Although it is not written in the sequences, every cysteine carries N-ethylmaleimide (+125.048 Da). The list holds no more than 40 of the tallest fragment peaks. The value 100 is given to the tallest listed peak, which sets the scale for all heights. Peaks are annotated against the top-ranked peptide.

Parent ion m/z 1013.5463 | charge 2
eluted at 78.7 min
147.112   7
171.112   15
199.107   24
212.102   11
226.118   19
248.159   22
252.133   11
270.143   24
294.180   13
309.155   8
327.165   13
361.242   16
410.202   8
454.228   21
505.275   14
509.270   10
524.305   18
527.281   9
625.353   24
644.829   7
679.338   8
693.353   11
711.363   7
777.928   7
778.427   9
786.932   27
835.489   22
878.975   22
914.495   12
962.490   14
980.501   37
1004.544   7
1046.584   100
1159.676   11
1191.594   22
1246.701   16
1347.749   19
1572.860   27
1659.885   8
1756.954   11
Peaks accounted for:
  147.112 y1
  171.112 a2
  199.107 b2
  212.102 int. PN
  226.118 int. PQ
  248.159 y2
  252.133 b3-H2O
  270.143 b3
  309.155 int. PNP
  327.165 int. PQT
  361.242 y3
  410.202 int. PSPQ
  454.228 b5
  524.305 y4
  527.281 int. PQTSI
  625.353 y5
  679.338 b7
  777.928 y14-H2O 2+
  778.427 y14-H2O 2+ 13C
  786.932 y14 2+
  835.489 y7
  878.975 y16 2+
  914.495 y17 2+
  962.490 b10-H2O
  980.501 b10
  1004.544 parent-H2O 2+
  1046.584 y9
  1159.676 y10
  1191.594 b12
  1246.701 y11
  1347.749 y12
  1572.860 y14
  1659.885 y15
  1756.954 y16
Best match: TPAPSPQTSIPNPITYLTK
Estimated probability: 0.99
Modified residues: none
Elemental formula: C92H148N22O29
Monoisotopic mass: 2025.0783 Da
Mass error: -0.1 ppm
Explained intensity: 91%
Cleavages seen: 14 of 18
Organism: Rattus norvegicus
Measured neutral mass: 2025.078 Da
Order taken from the database: T1-P2, P6-Q7, P11-N12, P13-I14

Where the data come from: The biological material was derived from Rattus norvegicus. Sample conditions: material: cardiac mitochondria; treatment: ex vivo ischemia-reperfusion; medium: hyperglycemic Krebs-Henseleit buffer. Peptides were generated by digestion with trypsin. Measurements were performed with Q Exactive HF as the instrument.